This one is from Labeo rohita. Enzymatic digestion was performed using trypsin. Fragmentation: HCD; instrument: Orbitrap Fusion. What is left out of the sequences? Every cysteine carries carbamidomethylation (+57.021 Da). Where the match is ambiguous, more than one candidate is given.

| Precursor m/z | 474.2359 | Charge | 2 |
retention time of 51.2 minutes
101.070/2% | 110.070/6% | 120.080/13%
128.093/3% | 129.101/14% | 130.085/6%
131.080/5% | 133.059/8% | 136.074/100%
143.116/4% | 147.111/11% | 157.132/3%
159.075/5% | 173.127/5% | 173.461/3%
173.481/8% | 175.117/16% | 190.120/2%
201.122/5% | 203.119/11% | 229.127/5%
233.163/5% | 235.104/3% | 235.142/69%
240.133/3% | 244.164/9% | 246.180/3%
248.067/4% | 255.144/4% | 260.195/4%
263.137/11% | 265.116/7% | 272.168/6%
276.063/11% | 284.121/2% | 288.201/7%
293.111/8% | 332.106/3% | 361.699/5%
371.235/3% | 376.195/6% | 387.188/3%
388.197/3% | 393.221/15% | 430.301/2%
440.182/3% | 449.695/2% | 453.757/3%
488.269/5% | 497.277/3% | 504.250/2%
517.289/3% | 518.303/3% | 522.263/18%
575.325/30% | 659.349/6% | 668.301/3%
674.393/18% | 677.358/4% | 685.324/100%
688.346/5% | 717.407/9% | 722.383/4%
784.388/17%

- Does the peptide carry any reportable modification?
  No, there is none to report.

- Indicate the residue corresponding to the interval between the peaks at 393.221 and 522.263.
  Gap: 129.042 | Match: glutamate (E) | Residue mass: 129.043

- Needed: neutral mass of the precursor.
  946.457 Da, which is the difference m/z − 1.00728 multiplied by 2.

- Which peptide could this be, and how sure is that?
  YVYEFAR 0.99

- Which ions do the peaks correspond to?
  y1+	175.117
y3+	393.221
y4+	522.263
y5+	685.324
y6+	784.388
b2+	263.137
y2-NH3+	229.127
y3-NH3+	376.195
y4-H2O+	504.250
y5-NH3+	668.301
a2+	235.142
internal YE-CO	265.116
internal YE	293.111
F immonium	120.080
Y immonium	136.074